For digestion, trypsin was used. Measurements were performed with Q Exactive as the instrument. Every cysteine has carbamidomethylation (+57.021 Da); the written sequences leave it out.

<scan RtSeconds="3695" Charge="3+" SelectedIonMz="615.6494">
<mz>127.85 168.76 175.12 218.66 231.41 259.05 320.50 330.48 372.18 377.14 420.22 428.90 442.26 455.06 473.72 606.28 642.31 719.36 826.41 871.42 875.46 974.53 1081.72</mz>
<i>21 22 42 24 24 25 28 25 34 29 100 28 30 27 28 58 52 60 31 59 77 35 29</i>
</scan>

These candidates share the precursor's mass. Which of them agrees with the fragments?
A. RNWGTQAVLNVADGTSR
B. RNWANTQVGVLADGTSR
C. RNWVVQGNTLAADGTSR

B, sequence RNWANTQVGVLADGTSR. A count of matched b and y ions gives 4 for A, 9 for B and 3 for C.

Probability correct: 99%
Interpreted peaks: y1 = 175.12; b6 2+ = 372.18; y4 = 420.22; y6 = 606.28; b5 = 642.31; y7 = 719.36; b7 = 871.42; y9 = 875.46; y10 = 974.53